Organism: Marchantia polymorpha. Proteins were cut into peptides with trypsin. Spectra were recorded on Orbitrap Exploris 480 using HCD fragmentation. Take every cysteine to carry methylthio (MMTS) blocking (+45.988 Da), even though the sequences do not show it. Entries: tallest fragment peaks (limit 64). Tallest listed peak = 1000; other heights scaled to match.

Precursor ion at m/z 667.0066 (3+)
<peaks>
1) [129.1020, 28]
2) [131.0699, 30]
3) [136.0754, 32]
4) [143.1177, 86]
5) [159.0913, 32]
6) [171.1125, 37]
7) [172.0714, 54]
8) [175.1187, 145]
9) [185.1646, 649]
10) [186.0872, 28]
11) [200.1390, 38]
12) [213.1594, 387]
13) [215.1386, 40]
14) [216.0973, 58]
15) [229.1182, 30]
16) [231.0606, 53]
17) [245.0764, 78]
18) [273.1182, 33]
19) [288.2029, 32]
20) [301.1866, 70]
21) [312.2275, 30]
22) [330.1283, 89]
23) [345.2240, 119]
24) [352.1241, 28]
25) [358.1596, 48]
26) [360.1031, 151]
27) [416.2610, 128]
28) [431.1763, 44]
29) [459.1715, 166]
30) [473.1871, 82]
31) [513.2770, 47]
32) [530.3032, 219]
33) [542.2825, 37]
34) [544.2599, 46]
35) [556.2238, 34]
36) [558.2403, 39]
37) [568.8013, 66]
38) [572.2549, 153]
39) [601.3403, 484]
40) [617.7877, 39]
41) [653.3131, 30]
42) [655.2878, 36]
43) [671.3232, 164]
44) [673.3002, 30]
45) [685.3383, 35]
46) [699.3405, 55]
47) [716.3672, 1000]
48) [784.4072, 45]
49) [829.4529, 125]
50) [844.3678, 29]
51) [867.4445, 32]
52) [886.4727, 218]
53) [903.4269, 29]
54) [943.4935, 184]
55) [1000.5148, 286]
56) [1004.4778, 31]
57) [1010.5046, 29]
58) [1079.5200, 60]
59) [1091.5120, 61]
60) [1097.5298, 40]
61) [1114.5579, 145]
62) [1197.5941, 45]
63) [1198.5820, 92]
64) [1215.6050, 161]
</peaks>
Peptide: VIVDDEITNGGGLDANAGLR
Match confidence: very strong
Could also be: none found
Modifications: none
Calculated monoisotopic mass: 1998.0018 Da
Error: -1.9 ppm
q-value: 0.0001
Measured neutral mass: 1997.998 Da
Peaks accounted for:
<peaks>
1) [129.1020, 28] [unassigned]
2) [131.0699, 30] [unassigned]
3) [136.0754, 32] [unassigned]
4) [143.1177, 86] [int(GL-CO)]
5) [159.0913, 32] [unassigned]
6) [171.1125, 37] [int(GL)]
7) [172.0714, 54] [int(NG)]
8) [175.1187, 145] [y1]
9) [185.1646, 649] [a2]
10) [186.0872, 28] [int(AN)]
11) [200.1390, 38] [unassigned]
12) [213.1594, 387] [b2]
13) [215.1386, 40] [int(IT)]
14) [216.0973, 58] [int(TN)]
15) [229.1182, 30] [int(LD)]
16) [231.0606, 53] [int(DD)]
17) [245.0764, 78] [int(DE)]
18) [273.1182, 33] [int(TNG)]
19) [288.2029, 32] [y2]
20) [301.1866, 70] [unassigned]
21) [312.2275, 30] [b3]
22) [330.1283, 89] [int(VDD)]
23) [345.2240, 119] [y3]
24) [352.1241, 28] [unassigned]
25) [358.1596, 48] [int(DEI)]
26) [360.1031, 151] [int(DDE)]
27) [416.2610, 128] [y4]
28) [431.1763, 44] [unassigned]
29) [459.1715, 166] [int(VDDE)]
30) [473.1871, 82] [int(DDEI)]
31) [513.2770, 47] [y5-NH3]
32) [530.3032, 219] [y5]
33) [542.2825, 37] [b5]
34) [544.2599, 46] [unassigned]
35) [556.2238, 34] [unassigned]
36) [558.2403, 39] [unassigned]
37) [568.8013, 66] [unassigned]
38) [572.2549, 153] [unassigned]
39) [601.3403, 484] [y6]
40) [617.7877, 39] [unassigned]
41) [653.3131, 30] [b6-H2O]
42) [655.2878, 36] [unassigned]
43) [671.3232, 164] [b6]
44) [673.3002, 30] [unassigned]
45) [685.3383, 35] [unassigned]
46) [699.3405, 55] [y7-NH3]
47) [716.3672, 1000] [y7]
48) [784.4072, 45] [b7]
49) [829.4529, 125] [y8]
50) [844.3678, 29] [unassigned]
51) [867.4445, 32] [b8-H2O]
52) [886.4727, 218] [y9]
53) [903.4269, 29] [unassigned]
54) [943.4935, 184] [y10]
55) [1000.5148, 286] [y11]
56) [1004.4778, 31] [unassigned]
57) [1010.5046, 29] [unassigned]
58) [1079.5200, 60] [unassigned]
59) [1091.5120, 61] [unassigned]
60) [1097.5298, 40] [y12-NH3]
61) [1114.5579, 145] [y12]
62) [1197.5941, 45] [y13-H2O]
63) [1198.5820, 92] [y13-NH3]
64) [1215.6050, 161] [y13]
</peaks>